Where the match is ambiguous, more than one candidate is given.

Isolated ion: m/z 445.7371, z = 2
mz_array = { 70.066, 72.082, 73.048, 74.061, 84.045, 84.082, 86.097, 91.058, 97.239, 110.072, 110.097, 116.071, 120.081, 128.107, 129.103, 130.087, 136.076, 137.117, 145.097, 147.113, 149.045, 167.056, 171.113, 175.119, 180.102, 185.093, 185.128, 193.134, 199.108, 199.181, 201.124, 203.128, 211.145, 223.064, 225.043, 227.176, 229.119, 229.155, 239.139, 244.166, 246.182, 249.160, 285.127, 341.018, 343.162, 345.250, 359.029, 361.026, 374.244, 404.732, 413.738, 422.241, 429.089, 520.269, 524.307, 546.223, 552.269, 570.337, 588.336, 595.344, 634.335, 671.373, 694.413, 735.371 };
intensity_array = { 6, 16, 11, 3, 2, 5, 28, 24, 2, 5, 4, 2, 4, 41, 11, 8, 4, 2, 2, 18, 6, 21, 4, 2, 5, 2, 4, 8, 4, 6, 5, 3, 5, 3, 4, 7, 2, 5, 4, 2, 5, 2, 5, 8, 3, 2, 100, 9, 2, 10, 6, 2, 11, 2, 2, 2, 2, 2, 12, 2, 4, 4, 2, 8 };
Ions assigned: 72.08: immonium V, 84.05: immonium E-H2O, 84.08: immonium K-NH3, 86.10: immonium L/I, 128.11: a1, 129.10: y1-H2O, 130.09: y1-NH3, 147.11: y1, 229.16: y2-NH3, 239.14: b2-CH4SO, 246.18: y2, 285.13: b2-H2O, 343.16: internal-NEV, 345.25: y3, 413.74: prec-CH4SO^2+, 546.22: b4, 588.34: y5, 671.37: y6-CH4SO, 735.37: y6
Assignment: [Acetyl]-LM[Oxidation]NEVVK (90%)
Mods: acetylation on the N-terminus and oxidation on M2
Chemical formula: C38H67N9O13S
Precursor error: +2.0 ppm
Intensity explained: 36%
Protein's organism: Drosophila melanogaster
Neutral mass: 889.460 Da

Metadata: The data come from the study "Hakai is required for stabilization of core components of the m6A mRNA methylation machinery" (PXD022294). Sample organism: Drosophila melanogaster. The sample: strain: S2R+; material: cells; silac mix: Hakai knockdown (heavy) vs lacZ control knockdown (light), forward. Protease: trypsin. For these measurements the instrument was Q Exactive Plus and fragmentation was done by HCD.